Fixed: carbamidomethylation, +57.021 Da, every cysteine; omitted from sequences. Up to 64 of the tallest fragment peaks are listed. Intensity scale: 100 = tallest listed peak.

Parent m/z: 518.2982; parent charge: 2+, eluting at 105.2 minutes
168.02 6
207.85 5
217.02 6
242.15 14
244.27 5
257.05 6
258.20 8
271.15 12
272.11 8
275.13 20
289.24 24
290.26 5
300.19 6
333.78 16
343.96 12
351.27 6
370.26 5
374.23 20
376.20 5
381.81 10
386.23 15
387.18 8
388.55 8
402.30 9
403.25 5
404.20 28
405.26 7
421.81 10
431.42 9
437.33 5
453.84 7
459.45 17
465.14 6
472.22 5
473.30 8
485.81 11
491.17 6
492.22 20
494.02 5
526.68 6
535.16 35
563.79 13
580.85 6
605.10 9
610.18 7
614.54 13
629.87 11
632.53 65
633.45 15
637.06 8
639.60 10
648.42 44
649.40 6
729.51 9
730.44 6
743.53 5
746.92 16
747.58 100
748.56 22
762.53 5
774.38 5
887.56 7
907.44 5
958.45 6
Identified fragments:
mz,ion
275.13,y2
388.55,y3
632.53,y5
747.58,y6
374.23,y6(2+)
289.24,b2
404.20,b3
535.16,b4
648.42,b5
258.20,y2-NH3
370.26,y3-H2O
729.51,y6-H2O
271.15,b2-H2O
386.23,b3-H2O
743.53,b6-H2O
376.20,a3
405.26,b3 M+1
633.45,y5 M+1
649.40,b5 M+1
748.56,y6 M+1
Assignment: [Formyl]-FLDMLIKK (confidence 0.80)
Neutral mass: 1034.582 Da

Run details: Sample: Homo sapiens. Sample details: material: blood plasma, immunodepleted of 14 abundant proteins. Enzyme: trypsin. Instrument = LTQ Orbitrap Elite; fragmentation = CID. The fragment scans are low resolution (about ±0.5 m/z).